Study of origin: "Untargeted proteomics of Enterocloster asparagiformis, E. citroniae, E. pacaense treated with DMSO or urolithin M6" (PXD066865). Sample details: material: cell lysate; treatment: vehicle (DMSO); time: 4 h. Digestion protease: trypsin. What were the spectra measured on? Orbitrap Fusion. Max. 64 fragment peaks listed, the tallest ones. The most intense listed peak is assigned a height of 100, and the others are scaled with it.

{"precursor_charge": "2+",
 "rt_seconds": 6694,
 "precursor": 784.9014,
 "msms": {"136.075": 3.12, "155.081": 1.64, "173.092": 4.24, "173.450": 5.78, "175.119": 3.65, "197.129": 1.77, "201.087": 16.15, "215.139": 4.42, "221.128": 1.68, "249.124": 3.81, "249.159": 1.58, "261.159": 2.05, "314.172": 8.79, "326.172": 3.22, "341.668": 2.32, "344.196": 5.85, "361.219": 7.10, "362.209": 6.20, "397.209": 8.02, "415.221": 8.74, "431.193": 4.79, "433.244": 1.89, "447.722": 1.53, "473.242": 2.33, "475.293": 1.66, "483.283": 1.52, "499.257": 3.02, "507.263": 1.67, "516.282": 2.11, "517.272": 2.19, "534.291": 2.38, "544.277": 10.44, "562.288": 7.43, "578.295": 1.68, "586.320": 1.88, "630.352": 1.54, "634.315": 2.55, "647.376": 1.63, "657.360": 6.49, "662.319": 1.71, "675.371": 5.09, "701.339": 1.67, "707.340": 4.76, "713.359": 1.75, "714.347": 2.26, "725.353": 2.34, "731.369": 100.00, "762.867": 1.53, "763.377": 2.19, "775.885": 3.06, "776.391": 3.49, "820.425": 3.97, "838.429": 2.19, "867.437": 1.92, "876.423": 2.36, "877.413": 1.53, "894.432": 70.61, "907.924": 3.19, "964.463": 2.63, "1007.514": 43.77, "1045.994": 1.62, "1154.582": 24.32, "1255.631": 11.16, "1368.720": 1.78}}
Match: AELTFLYPASDSVR
Assignment confidence: 99%
Elemental formula: C71H109N17O23 | Monoisotopic mass: 1567.7882 Da | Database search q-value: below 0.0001 | From protein: ABC transporter, substrate-binding protein, family 5 (CLOSTASPAR_05210, C0D7G3) | Protein's organism: [Clostridium] asparagiforme
Ion assignments: 731.37 is y7, 894.43 is y8, 1007.51 is y9, 1154.58 is y10, 201.09 is b2, 1255.63 is y11, 544.28 is b5-H2O, 314.17 is b3, 415.22 is b4, 397.21 is b4-H2O, 562.29 is b5, 361.22 is y3, 657.36 is b6-H2O, 362.21 is internal LTF, 344.20 is y3-NH3, 675.37 is b6, 215.14 is internal LT, 173.09 is a2, 820.43 is b7-H2O, 249.12 is internal TF, 175.12 is y1, 776.39 is precursor-NH3 2+, 136.08 is Y immonium, 634.32 is y6, 534.29 is a5, 876.42 is y8-H2O, 714.35 is y7-NH3, 838.43 is b7, 261.16 is internal FL, 1368.72 is y12, 197.13 is internal LT-H2O, 713.36 is y7-H2O, 221.13 is internal TF-CO, 475.29 is internal LTFL, 647.38 is a6, 447.72 is y8 2+, 877.41 is y8-NH3